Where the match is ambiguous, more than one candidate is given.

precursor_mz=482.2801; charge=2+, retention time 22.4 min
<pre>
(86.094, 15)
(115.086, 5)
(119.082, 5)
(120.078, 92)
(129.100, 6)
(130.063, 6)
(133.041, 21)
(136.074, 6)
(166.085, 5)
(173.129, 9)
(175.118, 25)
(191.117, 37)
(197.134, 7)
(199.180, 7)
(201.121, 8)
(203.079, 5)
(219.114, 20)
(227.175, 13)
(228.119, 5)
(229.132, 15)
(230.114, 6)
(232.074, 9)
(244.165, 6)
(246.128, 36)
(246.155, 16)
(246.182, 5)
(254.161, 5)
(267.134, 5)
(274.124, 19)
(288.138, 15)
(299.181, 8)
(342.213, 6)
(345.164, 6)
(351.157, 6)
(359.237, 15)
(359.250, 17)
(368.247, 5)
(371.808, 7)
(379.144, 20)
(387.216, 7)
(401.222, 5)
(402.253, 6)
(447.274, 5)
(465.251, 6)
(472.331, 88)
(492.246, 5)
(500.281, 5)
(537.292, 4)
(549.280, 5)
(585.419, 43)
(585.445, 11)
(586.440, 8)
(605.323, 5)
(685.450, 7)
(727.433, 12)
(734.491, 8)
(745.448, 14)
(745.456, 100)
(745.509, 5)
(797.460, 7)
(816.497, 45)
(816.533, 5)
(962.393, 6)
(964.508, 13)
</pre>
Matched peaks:
y1 +R	175.12
y2 +A	246.16
y3 +L	359.24
y4 +L	472.33
y5 +I	585.42
y6 +C(+57.02)	745.45
y7 +A	816.50
b2 +FA	219.11
b3 +C(+57.02)	379.14
b4 +I	492.25
b5 +L	605.32
y2-NH3	229.13
y3-NH3	342.21
a2	191.12
a3	351.16
int. IL-CO	199.18
int. IL	227.18
int. AC(+57.02)	232.07
int. C(+57.02)I-CO	246.13
int. C(+57.02)I	274.12
int. AC(+57.02)I	345.16
int. C(+57.02)IL	387.22
imm L/I	86.09
imm F	120.08
imm C(cam)	133.04
Peptide: FAC(+57.02)ILLAR
Estimated probability: 99%
Formula: C44H74N12O10S; Mass error: +8.8 ppm; Cleavages seen: 7 of 7; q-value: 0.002; Stretches of unproven order: none

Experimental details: Organism of origin: Schistosoma haematobium. The sample: run type: fraction series; strain: Egyptian strain; extract: OFFGEL fraction, trypsin digest; fraction: 22. Peptides were produced with trypsin as the protease. Tandem mass spectra were obtained on TripleTOF 5600.